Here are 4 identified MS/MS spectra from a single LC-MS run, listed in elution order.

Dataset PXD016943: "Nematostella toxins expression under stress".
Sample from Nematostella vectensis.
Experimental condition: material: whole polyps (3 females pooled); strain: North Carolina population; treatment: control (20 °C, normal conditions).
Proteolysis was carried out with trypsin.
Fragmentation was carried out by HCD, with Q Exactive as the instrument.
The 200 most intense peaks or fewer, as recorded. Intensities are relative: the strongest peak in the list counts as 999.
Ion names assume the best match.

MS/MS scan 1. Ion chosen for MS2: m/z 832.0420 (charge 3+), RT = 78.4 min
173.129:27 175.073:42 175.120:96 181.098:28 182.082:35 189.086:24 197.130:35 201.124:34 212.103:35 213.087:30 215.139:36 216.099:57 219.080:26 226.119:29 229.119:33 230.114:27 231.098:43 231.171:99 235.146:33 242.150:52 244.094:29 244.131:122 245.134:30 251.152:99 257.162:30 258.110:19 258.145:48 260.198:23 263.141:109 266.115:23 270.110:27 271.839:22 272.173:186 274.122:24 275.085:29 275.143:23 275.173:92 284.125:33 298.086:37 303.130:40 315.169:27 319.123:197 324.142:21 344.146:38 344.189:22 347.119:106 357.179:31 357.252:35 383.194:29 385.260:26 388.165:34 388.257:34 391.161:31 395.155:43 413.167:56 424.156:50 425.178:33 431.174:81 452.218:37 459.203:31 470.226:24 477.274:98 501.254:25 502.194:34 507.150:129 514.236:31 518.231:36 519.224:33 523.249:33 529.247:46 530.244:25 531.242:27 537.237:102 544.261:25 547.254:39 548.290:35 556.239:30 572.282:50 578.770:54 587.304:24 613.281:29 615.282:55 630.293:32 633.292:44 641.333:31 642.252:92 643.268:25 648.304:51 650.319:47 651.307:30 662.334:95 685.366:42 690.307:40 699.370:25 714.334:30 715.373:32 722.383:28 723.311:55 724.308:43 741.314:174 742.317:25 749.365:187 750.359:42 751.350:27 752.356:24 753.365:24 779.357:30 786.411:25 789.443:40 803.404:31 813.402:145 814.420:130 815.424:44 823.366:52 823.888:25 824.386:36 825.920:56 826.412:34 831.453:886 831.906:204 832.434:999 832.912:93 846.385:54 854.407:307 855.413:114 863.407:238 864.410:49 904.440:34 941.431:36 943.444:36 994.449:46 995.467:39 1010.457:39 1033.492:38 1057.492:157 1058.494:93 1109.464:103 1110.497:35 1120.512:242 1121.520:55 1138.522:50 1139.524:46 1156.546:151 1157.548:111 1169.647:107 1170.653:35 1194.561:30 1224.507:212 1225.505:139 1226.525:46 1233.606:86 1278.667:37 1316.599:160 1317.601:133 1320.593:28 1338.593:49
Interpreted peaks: 275.173 (y2+); 388.257 (y3+); 548.290 (y4+); 662.334 (y5+); 749.365 (y6+); 863.407 (y7+); 994.449 (y8+); 1109.464 (y9+); 1224.507 (y10+); 189.086 (b2+); 303.130 (b3+); 642.252 (b6+); 741.314 (b7+); 854.407 (b8+); 941.431 (b9+); 1156.546 (b11+); 578.770 (b11++); 257.162 (y2-H2O+); 258.145 (y2-NH3+); 846.385 (y7-NH3+); 723.311 (b7-H2O+); 1010.457 (b10-H2O+); 1138.522 (b11-H2O+); 826.412 (a8+); 344.146 (int. LDD); 357.179 (int. QLD); 388.165 (int. NC[+57.0215]L); 724.308 (b7-H2O+ isotope); 742.317 (b7+ isotope); 855.413 (b8+ isotope); 864.410 (y7+ isotope); 1139.524 (b11-H2O+ isotope); 1157.548 (b11+ isotope); 1225.505 (y10+ isotope)
Sequences that fit:
* TSNDHSVISSQLDDMNSNC[+57.0215]LQK via the M+1 peak	99%
Mods: carbamidomethylation on C19
Bond coverage: 16 of 21
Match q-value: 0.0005
Residues whose order the peaks leave open: T1-S2, D4-S6, S10-Q11, Q21-K22

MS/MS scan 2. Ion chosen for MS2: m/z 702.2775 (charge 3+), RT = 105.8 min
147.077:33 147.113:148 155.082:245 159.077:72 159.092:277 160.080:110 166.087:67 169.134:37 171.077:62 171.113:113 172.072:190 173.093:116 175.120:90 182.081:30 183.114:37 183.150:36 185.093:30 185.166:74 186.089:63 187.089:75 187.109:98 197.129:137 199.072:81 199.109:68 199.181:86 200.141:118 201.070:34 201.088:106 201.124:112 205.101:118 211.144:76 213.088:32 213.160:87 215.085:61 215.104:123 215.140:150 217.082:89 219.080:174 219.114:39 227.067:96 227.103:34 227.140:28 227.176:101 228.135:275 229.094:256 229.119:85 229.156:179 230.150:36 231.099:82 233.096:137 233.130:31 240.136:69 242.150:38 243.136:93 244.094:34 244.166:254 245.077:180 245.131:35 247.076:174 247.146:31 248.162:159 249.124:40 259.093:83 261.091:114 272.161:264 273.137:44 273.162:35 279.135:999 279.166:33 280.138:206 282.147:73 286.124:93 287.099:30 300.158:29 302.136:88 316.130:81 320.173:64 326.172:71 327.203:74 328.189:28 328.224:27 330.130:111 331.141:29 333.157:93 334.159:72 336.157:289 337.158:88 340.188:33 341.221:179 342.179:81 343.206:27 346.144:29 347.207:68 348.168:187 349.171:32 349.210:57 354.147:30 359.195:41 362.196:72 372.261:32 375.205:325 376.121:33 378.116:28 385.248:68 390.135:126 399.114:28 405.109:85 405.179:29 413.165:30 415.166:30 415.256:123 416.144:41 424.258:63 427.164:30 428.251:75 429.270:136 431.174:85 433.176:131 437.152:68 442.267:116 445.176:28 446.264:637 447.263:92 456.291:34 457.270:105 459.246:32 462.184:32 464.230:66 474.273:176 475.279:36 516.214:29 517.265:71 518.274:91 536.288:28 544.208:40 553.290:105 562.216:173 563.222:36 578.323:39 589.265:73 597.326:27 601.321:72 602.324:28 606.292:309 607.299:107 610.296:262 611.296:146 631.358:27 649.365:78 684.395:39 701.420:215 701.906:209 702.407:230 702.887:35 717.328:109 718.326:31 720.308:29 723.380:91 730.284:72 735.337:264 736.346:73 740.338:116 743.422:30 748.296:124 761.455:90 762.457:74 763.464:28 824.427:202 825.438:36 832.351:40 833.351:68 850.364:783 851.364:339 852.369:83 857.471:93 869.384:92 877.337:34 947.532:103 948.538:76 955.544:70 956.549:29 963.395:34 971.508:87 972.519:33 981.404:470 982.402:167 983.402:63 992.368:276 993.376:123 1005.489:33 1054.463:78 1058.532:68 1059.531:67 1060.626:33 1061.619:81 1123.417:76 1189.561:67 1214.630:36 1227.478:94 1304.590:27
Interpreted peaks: 147.113 (y1+); 248.162 (y2+); 349.210 (y3+); 446.264 (y4+); 606.292 (y5+); 735.337 (y6+); 850.364 (y7+); 981.404 (y8+); 1227.478 (y10+); 233.096 (b2+); 433.176 (b4+); 562.216 (b5+); 748.296 (b6+); 877.337 (b7+); 992.368 (b8+); 1123.417 (b9+); 230.150 (y2-H2O+); 428.251 (y4-H2O+); 589.265 (y5-NH3+); 717.328 (y6-H2O+); 832.351 (y7-H2O+); 963.395 (y8-H2O+); 215.085 (b2-H2O+); 286.124 (b3-H2O+); 415.166 (b4-H2O+); 544.208 (b5-H2O+); 730.284 (b6-H2O+); 205.101 (a2+); 405.179 (a4+); 720.308 (a6+); 282.147 (int. PTT-H2O); 300.158 (int. PTT); 302.136 (int. TAE); 330.130 (int. AEE); 376.121 (int. EDM); 378.116 (int. DMM); 405.109 (int. DEC[+57.0215]); 427.164 (int. EEW-H2O); 445.176 (int. EEW); 516.214 (int. AEEW); 159.092 (W immonium); 447.263 (y4+ isotope); 563.222 (b5+ isotope); 607.299 (y5+ isotope); 718.326 (y6-H2O+ isotope); 736.346 (y6+ isotope); 833.351 (y7-H2O+ isotope); 851.364 (y7+ isotope); 852.369 (y7+ 2nd isotope); 982.402 (y8+ isotope); 983.402 (y8+ 2nd isotope); 993.376 (b8+ isotope)
Sequences that fit:
* MTAEEWEDMMDEC[+57.0215]PTTK via the M+1 peak	99%
Mods: carbamidomethylation on C13
Bond coverage: 14 of 16
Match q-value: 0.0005
Residues whose order the peaks leave open: M1-T2, A3-E4

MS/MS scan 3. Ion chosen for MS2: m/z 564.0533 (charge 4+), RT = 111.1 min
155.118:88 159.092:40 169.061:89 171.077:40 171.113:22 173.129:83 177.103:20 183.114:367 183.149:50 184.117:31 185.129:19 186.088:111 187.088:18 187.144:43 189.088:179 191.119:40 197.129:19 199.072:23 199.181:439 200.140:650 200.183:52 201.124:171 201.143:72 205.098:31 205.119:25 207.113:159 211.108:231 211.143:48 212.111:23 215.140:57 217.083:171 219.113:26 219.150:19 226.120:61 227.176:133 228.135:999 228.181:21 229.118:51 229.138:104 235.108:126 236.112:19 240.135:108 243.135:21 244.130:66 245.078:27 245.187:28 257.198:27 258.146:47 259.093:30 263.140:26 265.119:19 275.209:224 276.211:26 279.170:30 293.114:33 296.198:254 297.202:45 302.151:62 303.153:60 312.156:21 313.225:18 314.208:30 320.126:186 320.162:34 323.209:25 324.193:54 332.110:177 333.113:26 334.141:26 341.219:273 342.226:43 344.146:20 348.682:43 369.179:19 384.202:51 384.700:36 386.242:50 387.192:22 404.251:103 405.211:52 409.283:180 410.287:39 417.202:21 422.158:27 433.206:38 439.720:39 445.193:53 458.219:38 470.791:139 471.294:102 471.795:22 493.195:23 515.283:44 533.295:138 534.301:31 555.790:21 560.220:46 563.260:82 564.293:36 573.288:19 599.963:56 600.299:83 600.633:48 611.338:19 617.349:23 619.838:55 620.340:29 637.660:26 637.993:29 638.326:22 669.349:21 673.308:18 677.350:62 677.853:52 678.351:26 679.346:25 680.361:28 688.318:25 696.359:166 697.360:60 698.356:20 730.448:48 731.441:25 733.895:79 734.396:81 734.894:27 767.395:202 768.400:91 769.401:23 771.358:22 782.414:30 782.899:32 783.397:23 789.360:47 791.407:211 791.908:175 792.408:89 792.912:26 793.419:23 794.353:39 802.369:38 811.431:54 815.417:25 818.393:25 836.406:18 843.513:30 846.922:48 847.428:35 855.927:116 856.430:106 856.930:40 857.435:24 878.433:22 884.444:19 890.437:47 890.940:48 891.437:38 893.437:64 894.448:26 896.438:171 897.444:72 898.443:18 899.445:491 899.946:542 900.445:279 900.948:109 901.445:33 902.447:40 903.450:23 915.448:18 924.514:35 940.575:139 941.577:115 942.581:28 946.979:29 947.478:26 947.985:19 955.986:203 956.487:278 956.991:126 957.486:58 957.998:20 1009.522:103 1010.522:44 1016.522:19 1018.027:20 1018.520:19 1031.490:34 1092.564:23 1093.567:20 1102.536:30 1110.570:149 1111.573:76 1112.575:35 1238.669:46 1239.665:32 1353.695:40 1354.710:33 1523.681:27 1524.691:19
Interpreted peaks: 275.209 (y2+); 404.251 (y3+); 533.295 (y4+); 696.359 (y5+); 348.682 (y5++); 767.395 (y6+); 384.202 (y6++); 896.438 (y7+); 1009.522 (y8+); 1110.570 (y9+); 555.790 (y9++); 1238.669 (y10+); 619.838 (y10++); 1353.695 (y11+); 677.350 (y11++); 733.895 (y12++); 791.407 (y13++); 855.927 (y14++); 899.445 (y15++); 599.963 (y15+++); 955.986 (y16++); 637.660 (y16+++); 228.135 (b2+); 341.219 (b3+); 257.198 (y2-H2O+); 386.242 (y3-H2O+); 515.283 (y4-H2O+); 258.146 (y4-H2O++); 878.433 (y7-H2O+); 439.720 (y7-H2O++); 1092.564 (y9-H2O+); 782.899 (y13-NH3++); 846.922 (y14-H2O++); 890.437 (y15-H2O++); 946.979 (y16-H2O++); 211.108 (b2-NH3+); 323.209 (b3-H2O+); 324.193 (b3-NH3+); 200.140 (a2+); 313.225 (a3+); 173.129 (int. LS-CO); 183.114 (int. LS-H2O); 187.144 (int. TL-CO); 189.088 (int. SE-CO); 197.129 (int. TL-H2O); 199.072 (int. SE-H2O); 199.181 (int. LL-CO); 201.124 (int. LS); 207.113 (int. AY-CO); 215.140 (int. TL); 217.083 (int. SE); 227.176 (int. LL); 229.118 (int. DL); 235.108 (int. AY); 243.135 (int. LE); 244.130 (int. DK); 245.078 (int. ED); 259.093 (int. EE); 265.119 (int. YE-CO); 293.114 (int. YE); 296.198 (int. LLS-H2O); 314.208 (int. LLS); 332.110 (int. SED); 344.146 (int. DLD); 369.179 (int. EEK-H2O); 387.192 (int. EEK); 422.158 (int. YEE); 445.193 (int. LSED); 493.195 (int. EAYE); 184.117 (int. LS-H2O isotope); 200.183 (int. LL-CO isotope); 201.143 (a2+ isotope); 212.111 (b2-NH3+ isotope); 228.181 (int. LL isotope); 229.138 (b2+ isotope); 236.112 (int. AY isotope); 276.211 (y2+ isotope); 297.202 (int. LLS-H2O isotope); 333.113 (int. SED isotope); 342.226 (b3+ isotope); 384.700 (y6++ isotope); 534.301 (y4+ isotope); 600.299 (y15+++ isotope); 600.633 (y15+++ 2nd isotope); 620.340 (y10++ isotope); 637.993 (y16+++ isotope); 638.326 (y16+++ 2nd isotope); 677.853 (y11++ isotope); 678.351 (y11++ 2nd isotope); 697.360 (y5+ isotope); 734.396 (y12++ isotope); 734.894 (y12++ 2nd isotope); 768.400 (y6+ isotope); 769.401 (y6+ 2nd isotope); 783.397 (y13-NH3++ isotope); 791.908 (y13++ isotope); 792.408 (y13++ 2nd isotope); 792.912 (y13++ 3rd isotope); 847.428 (y14-H2O++ isotope); 856.430 (y14++ isotope); 856.930 (y14++ 2nd isotope); 857.435 (y14++ 3rd isotope); 890.940 (y15-H2O++ isotope); 891.437 (y15-H2O++ 2nd isotope); 897.444 (y7+ isotope); 898.443 (y7+ 2nd isotope); 899.946 (y15++ isotope); 900.445 (y15++ 2nd isotope); 900.948 (y15++ 3rd isotope); 947.478 (y16-H2O++ isotope); 947.985 (y16-H2O++ 2nd isotope); 956.487 (y16++ isotope); 956.991 (y16++ 2nd isotope); 957.486 (y16++ 3rd isotope); 1010.522 (y8+ isotope); 1093.567 (y9-H2O+ isotope); 1111.573 (y9+ isotope); 1112.575 (y9+ 2nd isotope); 1239.665 (y10+ isotope)
Sequences that fit:
* INLLSEDLDKTLEAYEEKK via the M+2 peak	99%
Mods: none
Bond coverage: 16 of 18
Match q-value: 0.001
Residues whose order the peaks leave open: I1-N2

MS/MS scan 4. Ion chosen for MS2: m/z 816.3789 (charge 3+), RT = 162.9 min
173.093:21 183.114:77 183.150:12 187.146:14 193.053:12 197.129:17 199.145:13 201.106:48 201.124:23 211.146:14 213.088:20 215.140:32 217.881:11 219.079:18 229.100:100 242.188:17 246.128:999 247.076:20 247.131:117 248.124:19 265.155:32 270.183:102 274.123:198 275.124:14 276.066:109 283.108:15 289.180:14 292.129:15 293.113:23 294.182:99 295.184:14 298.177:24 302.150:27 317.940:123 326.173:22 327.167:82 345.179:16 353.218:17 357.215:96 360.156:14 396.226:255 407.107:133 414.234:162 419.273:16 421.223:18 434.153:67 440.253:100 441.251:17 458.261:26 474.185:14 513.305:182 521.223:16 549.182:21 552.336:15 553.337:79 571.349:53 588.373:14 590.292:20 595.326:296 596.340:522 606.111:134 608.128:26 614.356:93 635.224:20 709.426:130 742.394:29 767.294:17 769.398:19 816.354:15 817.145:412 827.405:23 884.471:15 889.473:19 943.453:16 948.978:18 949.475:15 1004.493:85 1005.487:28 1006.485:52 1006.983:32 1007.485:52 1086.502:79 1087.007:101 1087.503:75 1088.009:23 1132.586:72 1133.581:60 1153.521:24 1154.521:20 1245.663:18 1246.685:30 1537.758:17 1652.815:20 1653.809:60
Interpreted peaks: 294.182 (y2+); 595.326 (y5+); 742.394 (y6+); 889.473 (y7+); 1004.493 (y8+); 1132.586 (y9+); 1245.663 (y10+); 1537.758 (y12+); 769.398 (y12++); 1652.815 (y13+); 948.978 (y15++); 1006.485 (y16++); 1086.502 (y17++); 274.123 (b2+); 434.153 (b3+); 549.182 (b4+); 246.128 (a2+); 302.150 (int. FPG); 357.215 (int. IKD); 407.107 (int. C[+57.0215]DM); 521.223 (int. IDYE); 247.131 (a2+ isotope); 275.124 (b2+ isotope); 295.184 (y2+ isotope); 949.475 (y15++ isotope); 1006.983 (y16++ isotope); 1007.485 (y16++ 2nd isotope); 1087.007 (y17++ isotope); 1087.503 (y17++ 2nd isotope); 1088.009 (y17++ 3rd isotope); 1133.581 (y9+ isotope); 1653.809 (y13+ isotope)
Sequences that fit:
* C[+57.0215]LC[+57.0215]DMIDYEIKDFFPGFFK via the M+2 peak	99%
Mods: carbamidomethylation on C1 and carbamidomethylation on C3
Bond coverage: 12 of 18
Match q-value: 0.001
Residues whose order the peaks leave open: C1-L2, M5-I6, Y8-E9, P15-F17, F18-K19